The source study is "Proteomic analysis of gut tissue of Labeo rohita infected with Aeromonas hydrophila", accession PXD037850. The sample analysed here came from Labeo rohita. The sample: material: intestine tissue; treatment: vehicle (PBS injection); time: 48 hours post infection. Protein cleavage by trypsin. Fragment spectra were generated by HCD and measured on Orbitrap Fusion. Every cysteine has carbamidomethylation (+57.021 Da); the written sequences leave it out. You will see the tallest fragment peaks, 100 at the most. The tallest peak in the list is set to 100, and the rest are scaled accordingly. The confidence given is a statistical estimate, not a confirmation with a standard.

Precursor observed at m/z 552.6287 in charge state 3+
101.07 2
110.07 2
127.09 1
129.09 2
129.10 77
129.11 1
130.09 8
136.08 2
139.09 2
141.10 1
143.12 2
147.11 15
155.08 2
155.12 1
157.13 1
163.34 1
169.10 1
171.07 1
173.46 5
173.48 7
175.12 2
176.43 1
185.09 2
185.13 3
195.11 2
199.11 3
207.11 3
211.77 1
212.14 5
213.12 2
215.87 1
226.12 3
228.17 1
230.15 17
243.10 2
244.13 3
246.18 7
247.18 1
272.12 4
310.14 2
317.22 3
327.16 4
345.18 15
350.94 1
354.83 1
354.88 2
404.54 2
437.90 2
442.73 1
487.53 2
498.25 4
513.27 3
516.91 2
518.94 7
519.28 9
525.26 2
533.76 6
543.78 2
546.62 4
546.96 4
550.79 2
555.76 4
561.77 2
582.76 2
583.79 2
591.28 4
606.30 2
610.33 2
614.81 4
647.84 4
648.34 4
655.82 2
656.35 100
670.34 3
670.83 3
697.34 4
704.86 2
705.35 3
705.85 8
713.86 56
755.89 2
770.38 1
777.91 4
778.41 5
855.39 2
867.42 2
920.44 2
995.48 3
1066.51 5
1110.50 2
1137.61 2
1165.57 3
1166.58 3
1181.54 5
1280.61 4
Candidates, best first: {"TKDPQLRDEQQAVK": "99%"}
Modifications: none
Monoisotopic mass: 1654.8638 Da
Precursor mass error: +0.3 ppm
Bonds covered: 7 of 13
Neutral mass: 1654.864 Da
Stretches of unproven order: P4-Q10
Fragment matches: 147.11: y1, 246.18: y2, 317.22: y3, 656.35: y11++, 437.90: y11+++, 713.86: y12++, 777.91: y13++, 518.94: y13+++, 230.15: b2, 345.18: b3, 606.30: b10++, 705.85: b12++, 129.10: y1-H2O, 130.09: y1-NH3, 228.17: y2-H2O, 647.84: y11-NH3++, 704.86: y12-H2O++, 705.35: y12-NH3++, 212.14: b2-H2O, 213.12: b2-NH3, 327.16: b3-H2O, 1066.51: b9-NH3, 533.76: b9-NH3++, 697.34: b12-NH3++, 546.62: p-H2O+++, 546.96: p-NH3+++, 226.12: internal PQ, 244.13: internal KD, 610.33: internal PQLRD, 101.07: imm Q, 129.11: imm R, 519.28: y13+++ isotope, 648.34: y11-NH3++ isotope, 778.41: y13++ isotope